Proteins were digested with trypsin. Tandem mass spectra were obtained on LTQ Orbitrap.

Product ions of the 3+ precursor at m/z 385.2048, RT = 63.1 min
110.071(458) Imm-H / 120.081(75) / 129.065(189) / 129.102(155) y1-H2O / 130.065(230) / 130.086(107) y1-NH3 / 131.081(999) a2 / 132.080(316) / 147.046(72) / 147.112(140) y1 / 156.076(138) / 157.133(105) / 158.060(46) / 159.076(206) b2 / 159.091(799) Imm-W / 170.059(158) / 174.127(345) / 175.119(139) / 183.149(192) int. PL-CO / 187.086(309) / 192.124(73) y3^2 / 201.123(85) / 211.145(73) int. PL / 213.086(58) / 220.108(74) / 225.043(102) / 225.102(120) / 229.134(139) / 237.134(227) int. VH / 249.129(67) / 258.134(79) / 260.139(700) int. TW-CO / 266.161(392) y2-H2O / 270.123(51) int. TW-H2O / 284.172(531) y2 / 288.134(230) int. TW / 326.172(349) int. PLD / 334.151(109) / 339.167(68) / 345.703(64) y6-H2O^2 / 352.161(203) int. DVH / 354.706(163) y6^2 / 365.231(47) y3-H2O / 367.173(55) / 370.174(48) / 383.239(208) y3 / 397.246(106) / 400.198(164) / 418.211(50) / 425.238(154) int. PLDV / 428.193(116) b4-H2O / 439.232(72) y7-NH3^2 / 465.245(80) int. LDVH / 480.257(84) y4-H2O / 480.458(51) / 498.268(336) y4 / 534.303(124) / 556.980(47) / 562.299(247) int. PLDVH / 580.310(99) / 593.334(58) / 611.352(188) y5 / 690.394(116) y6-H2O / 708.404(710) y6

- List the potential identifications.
  SATWPLDVHK, 0.99